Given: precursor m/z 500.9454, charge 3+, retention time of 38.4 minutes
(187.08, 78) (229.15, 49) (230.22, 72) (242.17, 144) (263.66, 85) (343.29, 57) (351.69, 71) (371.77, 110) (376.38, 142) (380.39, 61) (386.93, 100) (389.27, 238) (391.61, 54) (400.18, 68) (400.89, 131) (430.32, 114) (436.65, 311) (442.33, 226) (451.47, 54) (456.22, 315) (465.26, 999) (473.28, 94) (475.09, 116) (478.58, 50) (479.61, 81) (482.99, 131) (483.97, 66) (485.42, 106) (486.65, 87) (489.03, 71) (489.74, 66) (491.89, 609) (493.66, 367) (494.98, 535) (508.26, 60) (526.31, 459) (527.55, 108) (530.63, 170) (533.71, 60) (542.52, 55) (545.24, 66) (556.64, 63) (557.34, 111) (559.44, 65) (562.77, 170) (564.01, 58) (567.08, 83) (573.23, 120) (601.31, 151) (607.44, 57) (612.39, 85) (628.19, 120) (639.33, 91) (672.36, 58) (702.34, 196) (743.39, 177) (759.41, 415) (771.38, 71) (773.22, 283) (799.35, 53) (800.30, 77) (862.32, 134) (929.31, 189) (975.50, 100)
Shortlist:
1. (+229.16)-LVMEC(+57.02)IHTLR, probability 99%
PTMs: a TMT 6/10/11-plex tag on the N-terminus and carbamidomethylation on C5; Elemental formula: C62[13C]4H114N17[15N]O17S2; Calculated monoisotopic mass: 1499.8155 Da; Protein: D-aspartate oxidase (Ddo, Q922Z0); Taxon: Mus musculus; Neutral mass: 1499.814 Da
Fragment assignments: 389.27 y3, 526.31 y4, 263.66 y4++, 639.33 y5, 799.35 y6, 400.18 y6++, 530.63 y8++, 386.93 y9+++, 343.29 b1, 442.33 b2, 573.23 b3, 702.34 b4, 862.32 b5, 975.50 b6, 607.44 b8++, 508.26 y4-H2O, 545.24 a3, 494.98 prec-H2O+++

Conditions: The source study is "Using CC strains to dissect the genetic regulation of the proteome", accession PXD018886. Organism of origin: Mus musculus. Experimental condition: material: liver; strain: Collaborative Cross inbred strains (mixed); mixed: 10 Collaborative Cross mice of both sexes plus pooled reference channel. The proteins had been digested by trypsin. Instrument: Orbitrap Fusion Lumos (fragmentation by CID). MS2 resolution: low (0.5 m/z tolerance).